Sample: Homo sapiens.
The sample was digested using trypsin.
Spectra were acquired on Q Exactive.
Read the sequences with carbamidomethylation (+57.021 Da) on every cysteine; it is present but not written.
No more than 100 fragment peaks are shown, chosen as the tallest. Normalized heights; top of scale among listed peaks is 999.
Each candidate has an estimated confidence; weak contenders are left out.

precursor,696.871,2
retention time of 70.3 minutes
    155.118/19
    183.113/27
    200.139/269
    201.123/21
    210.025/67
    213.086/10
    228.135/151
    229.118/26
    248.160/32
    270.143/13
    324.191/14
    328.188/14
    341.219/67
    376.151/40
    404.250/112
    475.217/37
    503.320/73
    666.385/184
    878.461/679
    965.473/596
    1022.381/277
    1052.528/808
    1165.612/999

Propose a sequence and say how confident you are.
#1 NILSSPDYVGVTK: confident

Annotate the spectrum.
y2+ 248.160
y4+ 404.250
y5+ 503.320
y6+ 666.385
y8+ 878.461
y10+ 1052.528
y11+ 1165.612
b2+ 228.135
b3+ 341.219
b3-NH3+ 324.191
a2+ 200.139
int LS-H2O 183.113
int LS 201.123
int PD 213.086
int PDY 376.151
int PDYV 475.217

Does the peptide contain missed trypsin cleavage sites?
No site was missed.